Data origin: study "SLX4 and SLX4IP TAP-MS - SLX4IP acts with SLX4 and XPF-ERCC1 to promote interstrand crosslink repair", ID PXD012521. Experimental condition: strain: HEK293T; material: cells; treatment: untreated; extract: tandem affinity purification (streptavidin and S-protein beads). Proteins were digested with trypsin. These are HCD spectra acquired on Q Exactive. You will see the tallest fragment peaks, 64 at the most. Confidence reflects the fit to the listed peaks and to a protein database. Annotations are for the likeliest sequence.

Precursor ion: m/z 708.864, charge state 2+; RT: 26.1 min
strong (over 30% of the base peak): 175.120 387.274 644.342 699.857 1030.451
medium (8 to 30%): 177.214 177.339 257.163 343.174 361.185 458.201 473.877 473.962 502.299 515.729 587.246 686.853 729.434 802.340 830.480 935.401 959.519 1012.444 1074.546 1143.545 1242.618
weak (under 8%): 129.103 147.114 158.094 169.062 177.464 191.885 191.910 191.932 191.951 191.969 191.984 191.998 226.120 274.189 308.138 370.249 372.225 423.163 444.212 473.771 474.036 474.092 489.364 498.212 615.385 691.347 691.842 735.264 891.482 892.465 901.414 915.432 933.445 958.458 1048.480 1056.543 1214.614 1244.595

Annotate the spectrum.
175.120 -> y1, 274.189 -> y2, 387.274 -> y3, 502.299 -> y4, 615.385 -> y5, 729.434 -> y6, 830.480 -> y7, 959.519 -> y8, 1074.546 -> y9, 644.342 -> y11++, 343.174 -> b3, 458.201 -> b4, 587.246 -> b5, 802.340 -> b7, 915.432 -> b8, 1030.451 -> b9, 515.729 -> b9++, 1143.545 -> b10, 1242.618 -> b11, 158.094 -> y1-NH3, 257.163 -> y2-NH3, 370.249 -> y3-NH3, 1056.543 -> y9-H2O, 169.062 -> b2-H2O, 1012.444 -> b9-H2O, 1214.614 -> a11, 699.857 -> precursor-H2O++, 444.212 -> internal-TNLD

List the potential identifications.
EGRDETNLDLVR (very high)

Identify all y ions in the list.
y1, y2, y3, y4, y5, y6, y7, y8, y9 and y11.

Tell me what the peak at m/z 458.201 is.
Identity of m/z 458.201: b4 - the first 4 residues (EGRD), charge 1+.

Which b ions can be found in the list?
b3, b4, b5, b7, b8, b9, b10 and b11.

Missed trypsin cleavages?
missed=1; after R3.